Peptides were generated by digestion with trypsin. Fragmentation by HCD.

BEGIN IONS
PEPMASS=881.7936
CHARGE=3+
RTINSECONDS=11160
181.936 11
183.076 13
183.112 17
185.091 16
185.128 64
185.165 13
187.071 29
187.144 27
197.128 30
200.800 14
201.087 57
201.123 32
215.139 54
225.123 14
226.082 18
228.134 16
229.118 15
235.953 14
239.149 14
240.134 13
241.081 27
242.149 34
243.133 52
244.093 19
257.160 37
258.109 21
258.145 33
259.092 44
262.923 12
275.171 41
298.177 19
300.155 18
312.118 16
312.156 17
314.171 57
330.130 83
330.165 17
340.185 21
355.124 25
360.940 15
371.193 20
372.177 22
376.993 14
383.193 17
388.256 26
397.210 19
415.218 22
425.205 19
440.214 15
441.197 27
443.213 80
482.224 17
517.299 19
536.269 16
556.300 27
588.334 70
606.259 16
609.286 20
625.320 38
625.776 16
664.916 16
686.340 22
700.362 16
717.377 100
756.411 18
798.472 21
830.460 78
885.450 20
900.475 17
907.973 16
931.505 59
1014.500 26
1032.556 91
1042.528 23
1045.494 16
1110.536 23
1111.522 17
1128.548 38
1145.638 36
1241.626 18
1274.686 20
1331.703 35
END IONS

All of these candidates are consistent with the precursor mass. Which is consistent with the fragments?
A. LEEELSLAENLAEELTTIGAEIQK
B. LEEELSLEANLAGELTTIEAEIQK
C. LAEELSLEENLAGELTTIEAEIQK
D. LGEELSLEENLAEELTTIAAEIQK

Pick C, LAEELSLEENLAGELTTIEAEIQK.

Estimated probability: 99%
Fragment assignments: 183.076 int(AE-H2O) | 183.112 int(LS-H2O) | 185.128 b2 | 187.071 int(GE) | 187.144 int(LT-CO) | 197.128 int(LT-H2O) | 201.087 int(AE) | 201.123 int(LS) | 215.139 int(LT) | 225.123 int(EL-H2O) | 226.082 int(EN-H2O) | 228.134 int(NL) | 241.081 int(EE-H2O) | 242.149 int(IQ) | 243.133 int(EL) | 244.093 int(EN) | 257.160 y2-H2O | 258.109 int(AGE) | 258.145 y2-NH3 | 259.092 int(EE) | 275.171 y2 | 300.155 int(GEL) | 312.118 int(AEE-H2O) | 312.156 int(ELS-H2O) | 314.171 b3 | 330.130 int(AEE) | 330.165 int(ELS) | 371.193 int(EIQ) | 372.177 int(EEL) | 388.256 y3 | 415.218 a4 | 425.205 b4-H2O | 443.213 b4 | 517.299 y4 | 556.300 b5 | 588.334 y5 | 625.320 b6-H2O | 717.377 y6 | 756.411 b7 | 830.460 y7 | 885.450 b8 | 931.505 y8 | 1014.500 b9 | 1032.556 y9 | 1110.536 b10-H2O | 1111.522 b10-NH3 | 1128.548 b10 | 1145.638 y10 | 1241.626 b11 | 1274.686 y11 | 1331.703 y12